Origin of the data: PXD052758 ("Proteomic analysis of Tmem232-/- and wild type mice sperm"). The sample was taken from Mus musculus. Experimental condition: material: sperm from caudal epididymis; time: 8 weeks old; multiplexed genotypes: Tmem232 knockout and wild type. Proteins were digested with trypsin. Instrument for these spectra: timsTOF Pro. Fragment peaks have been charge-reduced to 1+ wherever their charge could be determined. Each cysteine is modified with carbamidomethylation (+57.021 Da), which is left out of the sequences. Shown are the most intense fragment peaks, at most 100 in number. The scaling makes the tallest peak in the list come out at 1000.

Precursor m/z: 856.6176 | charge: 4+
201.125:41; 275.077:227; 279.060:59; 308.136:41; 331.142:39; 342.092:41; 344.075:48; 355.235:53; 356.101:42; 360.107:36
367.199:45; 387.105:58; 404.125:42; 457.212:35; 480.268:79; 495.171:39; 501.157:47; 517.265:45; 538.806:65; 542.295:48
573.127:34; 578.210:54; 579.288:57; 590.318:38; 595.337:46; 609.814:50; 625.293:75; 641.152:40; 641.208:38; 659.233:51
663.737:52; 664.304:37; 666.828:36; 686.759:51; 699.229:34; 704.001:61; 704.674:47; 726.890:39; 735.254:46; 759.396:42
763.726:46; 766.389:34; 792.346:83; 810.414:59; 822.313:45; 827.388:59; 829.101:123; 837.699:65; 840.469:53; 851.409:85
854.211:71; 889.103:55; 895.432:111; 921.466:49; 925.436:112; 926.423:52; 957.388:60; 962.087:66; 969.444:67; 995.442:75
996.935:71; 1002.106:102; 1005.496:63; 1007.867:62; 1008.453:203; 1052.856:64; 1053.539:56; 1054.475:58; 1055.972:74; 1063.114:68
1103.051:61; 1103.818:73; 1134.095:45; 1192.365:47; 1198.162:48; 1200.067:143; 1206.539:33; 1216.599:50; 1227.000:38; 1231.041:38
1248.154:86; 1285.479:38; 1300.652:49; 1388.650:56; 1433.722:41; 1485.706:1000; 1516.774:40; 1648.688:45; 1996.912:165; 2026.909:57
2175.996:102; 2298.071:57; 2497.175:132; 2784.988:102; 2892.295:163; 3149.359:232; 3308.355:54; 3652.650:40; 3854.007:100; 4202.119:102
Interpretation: NCEEDDYTTWLAHSTDPGDYKDGCILGYK
Certainty: 90%
Other contenders: nothing close
Mods: only the fixed ones
Chemical formula: C147H211N37O54S2
Calculated mass: 3422.4344 Da
Protein's organism: Mus musculus
Fragment matches: 1485.706 -> y(13) | 3149.359 -> y(27) | 275.077 -> b(2) | 1996.912 -> y(18) | 925.436 -> y(8) | 851.409 -> y(15)²⁺ | 792.346 -> y(14)-NH3²⁺ | 1103.818 -> y(28)³⁺ | 704.001 -> y(19)³⁺ | 810.414 -> y(7) | 1053.539 -> y(9) | 1388.650 -> y(12) | 1216.599 -> y(10) | 367.199 -> y(3) | 404.125 -> b(3) | 331.142 -> internal GCI | 495.171 -> internal DDYT